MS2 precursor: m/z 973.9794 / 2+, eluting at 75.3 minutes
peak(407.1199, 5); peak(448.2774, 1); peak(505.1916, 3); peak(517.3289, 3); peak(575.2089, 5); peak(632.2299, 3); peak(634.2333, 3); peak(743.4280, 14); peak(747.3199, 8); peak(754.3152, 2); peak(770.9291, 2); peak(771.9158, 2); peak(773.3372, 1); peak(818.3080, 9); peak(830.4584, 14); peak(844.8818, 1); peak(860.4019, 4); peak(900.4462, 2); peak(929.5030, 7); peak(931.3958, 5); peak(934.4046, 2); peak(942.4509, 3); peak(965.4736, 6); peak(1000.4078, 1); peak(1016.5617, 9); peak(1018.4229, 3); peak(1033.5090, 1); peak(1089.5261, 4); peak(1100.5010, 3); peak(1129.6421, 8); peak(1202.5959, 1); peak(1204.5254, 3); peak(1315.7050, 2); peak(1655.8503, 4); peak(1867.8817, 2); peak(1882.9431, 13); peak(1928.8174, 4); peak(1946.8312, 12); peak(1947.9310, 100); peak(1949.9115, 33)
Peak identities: [(517.33, "y5"), (743.43, "y7"), (830.46, "y8"), (1016.56, "y10"), (1129.64, "y11"), (1315.71, "y12"), (770.93, "y15 2+"), (1655.85, "y16"), (900.45, "y18 2+"), (407.12, "b4"), (575.21, "b6"), (632.23, "b7"), (818.31, "b8"), (931.40, "b9"), (1018.42, "b10"), (1204.53, "b12"), (754.32, "b8-CH4SO"), (1000.41, "b10-H2O"), (965.47, "parent-NH3 2+")]
Top hit: M[Oxidation]GSDPAGWLSVSPETGVIK
Match confidence: 99%
Theoretical neutral mass: 1945.9455 Da
Precursor mass error: -0.7 ppm
Matched intensity: 33%
Bonds covered: 11 of 18
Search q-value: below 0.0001
Precursor neutral mass: 1945.944 Da
Order taken from the database: G2-S3, P5-A6, P13-E14, T15-K19

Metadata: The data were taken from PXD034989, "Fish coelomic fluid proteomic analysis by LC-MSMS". Protein digestion was performed with trypsin. Spectra were acquired on timsTOF Pro.